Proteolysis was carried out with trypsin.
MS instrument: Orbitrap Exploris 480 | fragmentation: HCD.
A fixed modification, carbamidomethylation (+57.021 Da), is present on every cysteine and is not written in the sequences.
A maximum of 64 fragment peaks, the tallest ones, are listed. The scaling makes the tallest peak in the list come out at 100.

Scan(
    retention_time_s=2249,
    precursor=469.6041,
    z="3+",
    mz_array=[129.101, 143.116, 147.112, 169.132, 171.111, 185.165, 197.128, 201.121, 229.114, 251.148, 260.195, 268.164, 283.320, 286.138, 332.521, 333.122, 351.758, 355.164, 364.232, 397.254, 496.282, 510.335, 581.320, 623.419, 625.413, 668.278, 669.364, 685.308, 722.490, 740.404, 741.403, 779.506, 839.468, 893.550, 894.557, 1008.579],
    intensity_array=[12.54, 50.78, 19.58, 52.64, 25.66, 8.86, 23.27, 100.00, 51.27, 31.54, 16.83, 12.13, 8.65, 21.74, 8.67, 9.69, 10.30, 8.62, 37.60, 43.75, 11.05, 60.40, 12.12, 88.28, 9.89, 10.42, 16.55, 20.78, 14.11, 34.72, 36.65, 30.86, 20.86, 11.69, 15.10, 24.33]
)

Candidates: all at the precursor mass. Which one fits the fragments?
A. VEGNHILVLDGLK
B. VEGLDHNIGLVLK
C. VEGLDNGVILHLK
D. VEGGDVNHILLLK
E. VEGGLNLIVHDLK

Candidate C. Matched b and y ions stand at 4 for A, 6 for B, 12 for C, 4 for D and 4 for E.

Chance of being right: 99%
Fragment ions:
mz,ion
129.101,y1-H2O
143.116,internal-GL-CO
147.112,y1
171.111,internal-GL
201.121,a2
229.114,b2
251.148,internal-LH
260.195,y2
286.138,b3
364.232,internal-ILH
397.254,y3
496.282,y9-NH3^2
510.335,y4
623.419,y5
668.278,b7-NH3
685.308,b7
722.490,y6
779.506,y7
893.550,y8
1008.579,y9